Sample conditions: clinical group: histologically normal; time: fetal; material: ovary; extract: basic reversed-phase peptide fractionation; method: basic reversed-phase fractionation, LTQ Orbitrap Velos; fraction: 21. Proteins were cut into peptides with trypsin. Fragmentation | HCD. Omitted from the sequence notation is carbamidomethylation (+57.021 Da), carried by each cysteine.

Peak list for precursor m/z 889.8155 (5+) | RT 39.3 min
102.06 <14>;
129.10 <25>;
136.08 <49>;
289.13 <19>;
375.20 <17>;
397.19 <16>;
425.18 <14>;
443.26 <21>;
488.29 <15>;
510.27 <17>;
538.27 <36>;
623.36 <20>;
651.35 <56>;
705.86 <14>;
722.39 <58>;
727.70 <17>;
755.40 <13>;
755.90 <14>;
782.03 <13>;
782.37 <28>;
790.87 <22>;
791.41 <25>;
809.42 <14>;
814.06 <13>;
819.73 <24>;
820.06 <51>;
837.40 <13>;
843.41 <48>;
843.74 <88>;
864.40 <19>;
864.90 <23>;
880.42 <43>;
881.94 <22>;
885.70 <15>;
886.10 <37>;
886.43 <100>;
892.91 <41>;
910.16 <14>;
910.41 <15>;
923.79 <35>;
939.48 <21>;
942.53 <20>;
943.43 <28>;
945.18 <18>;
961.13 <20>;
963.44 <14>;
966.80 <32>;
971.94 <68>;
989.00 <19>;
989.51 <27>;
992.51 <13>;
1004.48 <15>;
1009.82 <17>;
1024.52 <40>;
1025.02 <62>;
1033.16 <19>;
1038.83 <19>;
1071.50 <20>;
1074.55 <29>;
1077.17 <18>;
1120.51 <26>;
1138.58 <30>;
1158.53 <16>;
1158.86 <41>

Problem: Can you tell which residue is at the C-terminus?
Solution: Lysine [K].

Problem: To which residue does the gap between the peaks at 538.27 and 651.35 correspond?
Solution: The gap equals 113.08 and corresponds to leucine or isoleucine (L/I), which has a residue mass of 113.08.

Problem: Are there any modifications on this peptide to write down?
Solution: Negative.

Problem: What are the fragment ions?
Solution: 102.06 = immonium E, 129.10 = y1-H2O+, 136.08 = immonium Y, 289.13 = CK internal, 375.20 = y6++, 397.19 = a4+, 425.18 = b4+, 510.27 = a5+, 538.27 = b5+, 623.36 = a6+, 651.35 = b6+, 722.39 = b7+, 782.03 = y20+++, 782.37 = y20+++ isotope, 790.87 = y13++, 791.41 = b8-H2O+, 809.42 = b8+, 819.73 = y21+++, 820.06 = y21+++ isotope, 843.41 = y22+++, 843.74 = y22+++ isotope, 864.40 = y14++, 864.90 = y14++ isotope, 886.10 = y23+++, 886.43 = y23+++ isotope, 892.91 = y15++, 923.79 = y24+++, 943.43 = y16++, 963.44 = y17-NH3++, 966.80 = y25+++, 971.94 = y17++, 1009.82 = y26+++, 1038.83 = y27+++, 1077.17 = y28+++, 1158.53 = y30+++, 1158.86 = y30+++ isotope

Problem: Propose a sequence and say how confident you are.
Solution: YGGFLLASYDEDSEELQAICKLGTGFSDEELEEHHQSLK, 99%

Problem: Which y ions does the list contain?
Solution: y6, y13, y14, y15, y16, y17, y20, y21, y22, y23, y24, y25, y26, y27, y28 and y30.

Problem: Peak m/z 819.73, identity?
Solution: Identity of m/z 819.73: y21+++ - the last 21 residues (ICKLGTGFSDEELEEHHQSLK), charge 3+.

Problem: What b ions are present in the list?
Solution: b4, b5, b6, b7 and b8.